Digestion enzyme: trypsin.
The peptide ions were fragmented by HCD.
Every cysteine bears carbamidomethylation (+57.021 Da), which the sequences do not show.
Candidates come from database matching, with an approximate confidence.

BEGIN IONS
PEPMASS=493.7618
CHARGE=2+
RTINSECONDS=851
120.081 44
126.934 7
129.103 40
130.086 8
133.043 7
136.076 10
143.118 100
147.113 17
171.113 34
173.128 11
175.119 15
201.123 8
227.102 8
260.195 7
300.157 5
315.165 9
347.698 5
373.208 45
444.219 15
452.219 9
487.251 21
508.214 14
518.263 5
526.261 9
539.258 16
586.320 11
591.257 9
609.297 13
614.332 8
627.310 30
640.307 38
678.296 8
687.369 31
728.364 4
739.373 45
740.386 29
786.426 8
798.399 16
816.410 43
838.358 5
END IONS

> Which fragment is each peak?
147.113 y_1, 373.208 y_3, 487.251 y_4, 586.320 y_5, 687.369 y_6, 816.410 y_7, 171.113 b_2, 300.157 b_3, 129.103 y_1-H2O, 130.086 y_1-NH3, 798.399 y_7-H2O, 143.118 a_2, 173.128 internal TV-CO, 201.123 internal TV, 227.102 internal PE, 315.165 internal TVN

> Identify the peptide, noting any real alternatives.
GLETVNPEK
Match confidence: 99%

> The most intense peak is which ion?
The signal at m/z 143.118 is annotated a_2: the first 2 residues (GL), charge 1+, minus CO.

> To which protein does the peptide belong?
Malate dehydrogenase (mdh, A0A2B4S139), residues 190 to 198.